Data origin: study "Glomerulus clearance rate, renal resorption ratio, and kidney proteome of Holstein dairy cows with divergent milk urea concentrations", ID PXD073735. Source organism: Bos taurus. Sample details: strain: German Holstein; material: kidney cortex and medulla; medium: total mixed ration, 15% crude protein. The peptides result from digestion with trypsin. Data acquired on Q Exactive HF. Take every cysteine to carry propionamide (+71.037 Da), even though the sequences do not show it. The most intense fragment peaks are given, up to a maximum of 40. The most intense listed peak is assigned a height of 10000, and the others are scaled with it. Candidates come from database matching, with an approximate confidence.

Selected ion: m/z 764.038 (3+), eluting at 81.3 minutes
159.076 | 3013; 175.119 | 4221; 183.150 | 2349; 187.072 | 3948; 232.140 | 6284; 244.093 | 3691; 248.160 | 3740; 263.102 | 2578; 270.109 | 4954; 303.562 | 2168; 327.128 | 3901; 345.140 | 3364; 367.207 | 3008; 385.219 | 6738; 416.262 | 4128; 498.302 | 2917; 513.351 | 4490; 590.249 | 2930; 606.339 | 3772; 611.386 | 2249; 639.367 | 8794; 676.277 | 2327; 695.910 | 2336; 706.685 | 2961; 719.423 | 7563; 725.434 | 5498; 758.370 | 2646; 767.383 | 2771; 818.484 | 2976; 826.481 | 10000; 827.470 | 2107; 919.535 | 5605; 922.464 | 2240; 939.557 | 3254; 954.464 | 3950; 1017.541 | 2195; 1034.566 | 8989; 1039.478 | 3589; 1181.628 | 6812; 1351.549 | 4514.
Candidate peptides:
1. DGPLNM[Oxidation]ILDDGGDLTNLIHTK with a sodium ion in place of a proton (+21.982 Da) (unlocalised) (very likely)
Source protein: Adenosylhomocysteinase (AHCY, Q3MHL4)
Position in protein: 122-142
Observed mass: 2289.092 Da
Assignments: 248.16 [y2], 385.22 [y3], 498.30 [y4], 611.39 [y5], 725.43 [y6], 826.48 [y7], 939.56 [y8], 767.38 [y14++], 954.46 [y17++], 706.69 [y19+++], 270.11 [b3], 1351.55 [b13], 367.21 [y3-H2O], 922.46 [y17-CH4SO++], 758.37 [prec-NH3+++]